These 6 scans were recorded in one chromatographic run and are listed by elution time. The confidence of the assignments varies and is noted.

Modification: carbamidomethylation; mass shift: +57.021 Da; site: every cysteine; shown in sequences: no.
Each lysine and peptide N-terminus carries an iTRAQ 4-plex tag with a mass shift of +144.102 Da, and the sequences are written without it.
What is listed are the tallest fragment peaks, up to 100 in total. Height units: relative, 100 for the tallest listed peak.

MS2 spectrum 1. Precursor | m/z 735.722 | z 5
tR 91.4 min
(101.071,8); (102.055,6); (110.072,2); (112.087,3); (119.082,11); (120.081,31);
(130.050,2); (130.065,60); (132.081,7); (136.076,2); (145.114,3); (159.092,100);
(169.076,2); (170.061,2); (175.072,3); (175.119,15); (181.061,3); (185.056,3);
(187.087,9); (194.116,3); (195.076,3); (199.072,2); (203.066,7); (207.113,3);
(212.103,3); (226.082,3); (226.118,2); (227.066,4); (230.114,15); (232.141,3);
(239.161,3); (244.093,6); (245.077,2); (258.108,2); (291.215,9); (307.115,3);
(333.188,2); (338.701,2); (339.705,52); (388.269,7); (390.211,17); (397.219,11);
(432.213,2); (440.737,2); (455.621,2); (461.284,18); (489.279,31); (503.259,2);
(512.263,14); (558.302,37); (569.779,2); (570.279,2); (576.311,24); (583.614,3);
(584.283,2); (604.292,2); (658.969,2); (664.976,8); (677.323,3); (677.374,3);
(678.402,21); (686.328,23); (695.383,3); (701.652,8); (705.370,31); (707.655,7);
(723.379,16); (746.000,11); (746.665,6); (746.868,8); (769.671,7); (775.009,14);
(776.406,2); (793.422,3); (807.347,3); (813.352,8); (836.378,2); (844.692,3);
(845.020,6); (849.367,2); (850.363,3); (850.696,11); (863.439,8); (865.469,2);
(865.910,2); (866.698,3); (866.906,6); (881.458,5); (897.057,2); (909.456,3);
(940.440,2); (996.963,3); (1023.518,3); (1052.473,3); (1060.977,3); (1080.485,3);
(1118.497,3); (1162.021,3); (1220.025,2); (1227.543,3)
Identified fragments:
159.09	imm(W)
339.71	y5²⁺
558.30	b5-H2O
120.08	imm(F)
489.28	b4
705.37	b6-H2O
576.31	b5
678.40	y5
461.28	a4
390.21	b3
723.38	b6
175.12	y1
230.11	int TQ
512.26	y8²⁺
397.22	y6²⁺
101.07	imm(Q)
203.07	int DS
244.09	int QD
102.06	imm(E)
881.46	a7
227.07	int DE-H2O
793.42	y6
1023.52	y8
695.38	a6
909.46	b7
185.06	int DS-H2O
1118.50	y18-H3PO4²⁺
175.07	int SS
212.10	int TQ-H2O
1060.98	y17-H3PO4²⁺
1162.02	y19-H3PO4²⁺
232.14	b1
112.09	imm(R-NH3)
245.08	int DE
570.28	y9²⁺ iso1
776.41	y6-NH3
604.29	y10-H3PO4²⁺
569.78	y9²⁺
503.26	y8-H2O²⁺
258.11	int EQ
333.19	b2
Leading candidate: STGVSFWTQDSDENEQERQS[Phospho]DTEDGSSKR with an M+1 precursor
Est. probability: 0.70
Alternative assignments: STGVSFWTQDS[Phospho]DENEQERQSDTEDGSSKR with an M+1 precursor (prob. 0.10); STGVSFWT[Phospho]QDSDENEQERQSDTEDGSSKR with an M+1 precursor (prob. 0.05)
Localization is not certain.
Protein: Protein phosphatase 1 regulatory subunit 12A (Ppp1r12a, Q9DBR7)
Organism: Mus musculus

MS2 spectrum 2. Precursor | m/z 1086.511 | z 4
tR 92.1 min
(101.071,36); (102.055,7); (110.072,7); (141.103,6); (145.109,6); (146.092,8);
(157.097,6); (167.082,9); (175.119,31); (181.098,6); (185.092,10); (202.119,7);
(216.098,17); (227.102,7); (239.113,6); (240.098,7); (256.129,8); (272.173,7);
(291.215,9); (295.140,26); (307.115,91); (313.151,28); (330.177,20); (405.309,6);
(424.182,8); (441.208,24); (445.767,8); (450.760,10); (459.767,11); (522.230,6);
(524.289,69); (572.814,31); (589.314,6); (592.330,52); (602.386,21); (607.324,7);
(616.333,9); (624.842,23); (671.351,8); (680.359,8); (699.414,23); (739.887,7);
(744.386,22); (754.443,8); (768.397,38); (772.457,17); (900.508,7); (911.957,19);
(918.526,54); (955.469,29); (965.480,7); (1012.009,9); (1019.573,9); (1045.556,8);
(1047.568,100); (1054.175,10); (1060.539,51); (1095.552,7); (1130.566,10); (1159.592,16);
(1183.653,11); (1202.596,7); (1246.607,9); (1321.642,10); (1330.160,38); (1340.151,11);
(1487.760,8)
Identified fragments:
1047.57	b7
524.29	b7²⁺
918.53	b6
592.33	y12²⁺
1060.54	y22-H3PO4²⁺
768.40	y16-H3PO4²⁺
101.07	imm(Q)
572.81	b8²⁺
175.12	y1
955.47	y20-H3PO4²⁺
313.15	int PSQ
295.14	int PSQ-H2O
441.21	int PSQQ
699.41	y7
744.39	b11²⁺
602.39	b3
911.96	y19-H3PO4²⁺
216.10	int SQ
772.46	b5-H2O
459.77	b6²⁺
1183.65	y12
450.76	b6-H2O²⁺
185.09	int PS
616.33	b9²⁺
167.08	int PS-H2O
1012.01	y21-H3PO4²⁺
1019.57	a7
680.36	b10²⁺
256.13	int PAS
671.35	b10-H2O²⁺
1487.76	b11
739.89	y15-H3PO4²⁺
227.10	int EP
607.32	b9-H2O²⁺
900.51	b6-H2O
102.06	imm(E)
145.11	tag ion
157.10	int PS-CO
Leading candidate: KANSTQEPSQQPASSGAS[Phospho]PLSASEGPES[Phospho]PGSSRPSVAGLR with an M+1 precursor
Est. probability: 0.60
Alternative assignments: KANSTQEPSQQPAS[Phospho]SGASPLSASEGPES[Phospho]PGSSRPSVAGLR with an M+1 precursor (prob. 0.15); KANSTQEPSQQPASS[Phospho]GASPLSASEGPES[Phospho]PGSSRPSVAGLR with an M+1 precursor (prob. 0.15)
Localization is not certain.
Protein: PDZ and LIM domain protein 5 (Pdlim5, Q8CI51)
Organism: Mus musculus

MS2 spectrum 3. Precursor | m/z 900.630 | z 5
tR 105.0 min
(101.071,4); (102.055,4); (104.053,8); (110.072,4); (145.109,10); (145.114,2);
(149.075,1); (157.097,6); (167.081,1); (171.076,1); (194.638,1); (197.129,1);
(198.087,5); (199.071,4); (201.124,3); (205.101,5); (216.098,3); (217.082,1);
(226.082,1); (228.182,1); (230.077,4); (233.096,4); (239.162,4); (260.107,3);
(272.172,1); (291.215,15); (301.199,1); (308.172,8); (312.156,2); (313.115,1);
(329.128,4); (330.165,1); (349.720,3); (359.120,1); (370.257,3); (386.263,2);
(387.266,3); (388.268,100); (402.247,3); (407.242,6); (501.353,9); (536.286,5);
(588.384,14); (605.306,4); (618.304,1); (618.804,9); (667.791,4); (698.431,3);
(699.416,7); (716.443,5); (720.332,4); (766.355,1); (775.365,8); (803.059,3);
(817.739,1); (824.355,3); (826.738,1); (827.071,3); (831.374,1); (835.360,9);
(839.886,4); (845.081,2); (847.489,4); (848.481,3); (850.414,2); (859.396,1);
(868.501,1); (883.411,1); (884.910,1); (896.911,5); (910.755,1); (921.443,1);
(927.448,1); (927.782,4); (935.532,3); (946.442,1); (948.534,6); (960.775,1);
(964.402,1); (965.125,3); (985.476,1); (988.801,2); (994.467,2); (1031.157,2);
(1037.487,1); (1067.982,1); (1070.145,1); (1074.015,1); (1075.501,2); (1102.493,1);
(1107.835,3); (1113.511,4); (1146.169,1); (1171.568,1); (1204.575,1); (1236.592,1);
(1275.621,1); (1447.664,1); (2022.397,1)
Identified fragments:
388.27	y2
291.22	y1
588.38	y4
145.11	tag ion
501.35	y3
618.80	b8-H3PO4²⁺
835.36	b6-H3PO4
104.05	imm(M)
775.37	b11-H3PO4²⁺
308.17	b1
699.42	y5-NH3
948.53	y7
407.24	b2
896.91	b13-H3PO4²⁺
716.44	y5
536.29	b3
198.09	int QS-H2O
205.10	int TM-CO
847.49	y6
667.79	b8²⁺
101.07	imm(Q)
102.06	imm(E)
199.07	int TD-H2O
233.10	int TM
605.31	b4-H3PO4
839.89	b12-H3PO4²⁺
230.08	int ND
720.33	b5-H3PO4
824.36	b11²⁺
260.11	int MQ
201.12	int SL
216.10	int QS
349.72	y5-H2O²⁺
370.26	y2-H2O
698.43	y5-H2O
402.25	int EK
1107.84	b25³⁺
312.16	int DIT-H2O
194.64	y2²⁺
1067.98	b16-H3PO4²⁺
859.40	b18³⁺
946.44	b14-H3PO4²⁺
217.08	int TD
330.17	int DIT
1236.59	b8-H3PO4
1146.17	b26³⁺
964.40	b7-H3PO4
359.12	int DEN
Leading candidate: YVES[Phospho]DDEKPTDENVNEKAATENSENDITMQSLPK with an M+2 precursor
Est. probability: 0.60
Alternative assignments: YVES[Phospho]DDEKPTDENVN[Deamidated]EKAATENSENDITMQSLPK with an M+1 precursor (prob. 0.20); YVES[Phospho]DDEKPTDENVNEKAATEN[Deamidated]SENDITMQSLPK with an M+1 precursor (prob. 0.10); YVES[Phospho]DDEKPTDENVNEKAATENSEN[Deamidated]DITMQSLPK with an M+1 precursor (prob. 0.05)
The extra dalton could be deamidation or an isotope peak.
Protein: Transcriptional regulator ATRX (Atrx, Q61687)
Organism: Mus musculus

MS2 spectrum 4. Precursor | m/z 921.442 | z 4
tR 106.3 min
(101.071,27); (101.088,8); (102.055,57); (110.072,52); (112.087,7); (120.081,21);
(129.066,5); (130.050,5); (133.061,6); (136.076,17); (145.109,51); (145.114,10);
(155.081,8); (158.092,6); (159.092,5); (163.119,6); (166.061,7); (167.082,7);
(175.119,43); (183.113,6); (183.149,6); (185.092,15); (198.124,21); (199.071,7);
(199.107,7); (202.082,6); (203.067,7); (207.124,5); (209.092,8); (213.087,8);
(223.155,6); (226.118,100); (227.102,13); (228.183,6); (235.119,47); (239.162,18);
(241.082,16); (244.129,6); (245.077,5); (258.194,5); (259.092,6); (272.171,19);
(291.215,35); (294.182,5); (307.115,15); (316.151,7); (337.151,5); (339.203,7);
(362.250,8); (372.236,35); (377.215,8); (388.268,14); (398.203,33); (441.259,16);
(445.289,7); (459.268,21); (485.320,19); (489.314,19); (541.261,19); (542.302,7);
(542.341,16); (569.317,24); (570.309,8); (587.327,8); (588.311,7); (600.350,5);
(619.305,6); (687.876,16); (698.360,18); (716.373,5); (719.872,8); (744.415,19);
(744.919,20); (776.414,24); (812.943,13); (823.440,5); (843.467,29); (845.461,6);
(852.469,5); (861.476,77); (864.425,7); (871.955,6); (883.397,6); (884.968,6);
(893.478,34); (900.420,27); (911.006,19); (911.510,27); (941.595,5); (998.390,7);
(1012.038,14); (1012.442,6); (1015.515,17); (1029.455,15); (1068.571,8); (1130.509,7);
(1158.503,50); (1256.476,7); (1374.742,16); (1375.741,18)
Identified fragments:
861.48	y15-CH4SO²⁺
102.06	imm(E)
110.07	imm(H)
145.11	tag ion
1158.50	b9-H3PO4
175.12	y1
372.24	b2
893.48	y15²⁺
843.47	y8-CH4SO
101.07	imm(Q)
900.42	b7-H3PO4
569.32	b4-H2O
776.41	y13²⁺
459.27	b3
744.92	y13-CH4SO²⁺ iso1
744.42	y13-CH4SO²⁺
541.26	int PQISD
1375.74	y12-CH4SO iso1
698.36	b5-H2O
1015.52	y10-CH4SO
441.26	b3-H2O
687.88	y12-CH4SO²⁺
1374.74	y12-CH4SO
1029.46	b8-H3PO4
587.33	b4
719.87	y12²⁺
377.22	y3
570.31	b4-NH3
1256.48	b9
998.39	b7
316.15	int ISD
339.20	int PQI
112.09	imm(R-NH3)
158.09	y1-NH3
884.97	y15-NH3²⁺
600.35	y5-H2O
716.37	b5
258.19	b1
Leading candidate: LNSQES[Phospho]DEEPQISDVPHISKGDM[Oxidation]AAQITTR with an M+2 precursor
Est. probability: 0.85
Calculated monoisotopic mass: 3679.7280 Da
Explained intensity: 51%
Protein: Microtubule-actin cross-linking factor 1, isoforms 1/2/3/4 (Macf1, Q9QXZ0)
Organism: Mus musculus

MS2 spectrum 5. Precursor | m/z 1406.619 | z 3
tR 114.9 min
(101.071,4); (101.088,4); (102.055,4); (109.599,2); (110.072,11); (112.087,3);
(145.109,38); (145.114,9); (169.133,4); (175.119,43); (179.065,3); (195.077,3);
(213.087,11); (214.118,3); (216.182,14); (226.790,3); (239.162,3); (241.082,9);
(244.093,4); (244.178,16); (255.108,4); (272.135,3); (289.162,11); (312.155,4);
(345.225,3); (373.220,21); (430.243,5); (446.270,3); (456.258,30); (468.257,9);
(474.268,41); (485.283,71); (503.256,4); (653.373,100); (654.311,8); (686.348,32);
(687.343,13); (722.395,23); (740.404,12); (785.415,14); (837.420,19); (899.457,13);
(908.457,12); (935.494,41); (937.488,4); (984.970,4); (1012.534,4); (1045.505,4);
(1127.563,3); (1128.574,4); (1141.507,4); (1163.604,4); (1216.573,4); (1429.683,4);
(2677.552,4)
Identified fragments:
653.37	y6
485.28	y4
175.12	y1
474.27	b3
145.11	tag ion
686.35	b5
456.26	b3-H2O
722.40	y7-H3PO4
373.22	b2
837.42	y8-H3PO4
244.18	b1
216.18	a1
785.42	b6
899.46	b7
908.46	y9-H3PO4
213.09	int PD
110.07	imm(H)
289.16	y2
468.26	y4-NH3
654.31	int PDVNLD
1429.68	y15-H3PO4
101.07	imm(Q)
1128.57	b9 iso1
1216.57	y12-H3PO4
312.16	int PDV
102.06	imm(E)
1012.53	b8
244.09	int DQ
1127.56	b9
214.12	int VN
345.23	a2
446.27	a3
272.14	y2-NH3
112.09	imm(R-NH3)
Leading candidate: VETPDVNLDQEEEIQM[Oxidation]ETDEGQGGVNGHADS[Phospho]PAPVNR with an M+1 precursor
Est. probability: 0.99
Calculated monoisotopic mass: 4215.8298 Da
Explained intensity: 80%
Protein: DNA replication licensing factor MCM6 (Mcm6, P97311)
Organism: Mus musculus

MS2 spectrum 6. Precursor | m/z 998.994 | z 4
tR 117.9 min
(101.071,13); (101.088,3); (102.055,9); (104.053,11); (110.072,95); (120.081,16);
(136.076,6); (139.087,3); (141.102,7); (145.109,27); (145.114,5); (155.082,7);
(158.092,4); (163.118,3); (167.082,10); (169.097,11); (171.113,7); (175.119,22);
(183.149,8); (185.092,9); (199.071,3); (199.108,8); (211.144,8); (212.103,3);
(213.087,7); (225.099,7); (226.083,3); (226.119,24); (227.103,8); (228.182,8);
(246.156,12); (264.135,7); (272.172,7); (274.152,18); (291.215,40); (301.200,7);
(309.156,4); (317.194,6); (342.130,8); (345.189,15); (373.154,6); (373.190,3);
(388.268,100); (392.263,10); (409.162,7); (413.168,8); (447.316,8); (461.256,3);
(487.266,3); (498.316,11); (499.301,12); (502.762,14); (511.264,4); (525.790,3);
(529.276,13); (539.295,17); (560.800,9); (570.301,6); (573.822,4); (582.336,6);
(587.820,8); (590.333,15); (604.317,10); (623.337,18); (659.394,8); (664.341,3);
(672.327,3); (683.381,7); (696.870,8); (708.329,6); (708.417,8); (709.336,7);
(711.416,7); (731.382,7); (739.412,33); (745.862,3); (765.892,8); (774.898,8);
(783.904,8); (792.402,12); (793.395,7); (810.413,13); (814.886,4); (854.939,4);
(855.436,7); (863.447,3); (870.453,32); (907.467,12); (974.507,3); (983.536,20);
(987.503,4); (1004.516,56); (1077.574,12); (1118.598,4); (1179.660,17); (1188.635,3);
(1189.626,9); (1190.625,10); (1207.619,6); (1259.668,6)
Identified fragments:
388.27	y2
110.07	imm(H)
291.22	y1
739.41	b6
870.45	b7
145.11	tag ion
226.12	int PQ
983.54	b8
274.15	b1
1179.66	y9
120.08	imm(F)
590.33	y9²⁺
345.19	b2
529.28	b4
101.07	imm(Q)
246.16	a1
499.30	y3-NH3
104.05	imm(M)
498.32	y3-H2O
169.10	int AP
167.08	int PS-H2O
1190.63	b10-H2O iso1
604.32	b10²⁺
560.80	b9²⁺
185.09	int PS
102.06	imm(E)
1189.63	b10-H2O
183.15	int PL-CO
211.14	int PL
225.10	int HS
711.42	a6
141.10	int AP-CO
373.15	int PQM[Oxidation]
317.19	a2
1207.62	b10
511.26	b4-H2O
373.19	int PQF
664.34	int PPQQNV
Leading candidate: EAPSPLMIHSPQM[Oxidation]PQFQSLTHQS[Phospho]PPQQNVQPK with an M+1 precursor
Est. probability: 0.65
Alternative assignments: EAPSPLMIHSPQM[Oxidation]PQFQS[Phospho]LTHQSPPQQNVQPK with an M+1 precursor (prob. 0.15); EAPSPLMIHSPQM[Oxidation]PQFQSLT[Phospho]HQSPPQQNVQPK with an M+1 precursor (prob. 0.10)
Localization is not certain.
Protein: Bromodomain-containing protein 4 (Brd4, Q9ESU6)
Organism: Mus musculus

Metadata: The specimen is from Mus musculus. The study asks how type I interferon (IFN-α) changes protein phosphorylation in the brain. Primary mouse microglia and astrocytes were treated with IFN-α for 0, 5, 15 and 30 min, and cerebella of transgenic GIFN39 mice with brain-targeted IFN-α production were compared with wild-type mice. Conditions were multiplexed with isobaric labels, and peptides were split into phospho-enriched and non-phosphorylated populations with HILIC fractionation. Recorded for this sample: material: primary astrocytes; extract: singly phosphorylated peptides; fraction: 2. Protease used: trypsin. The measurements were made on Q Exactive.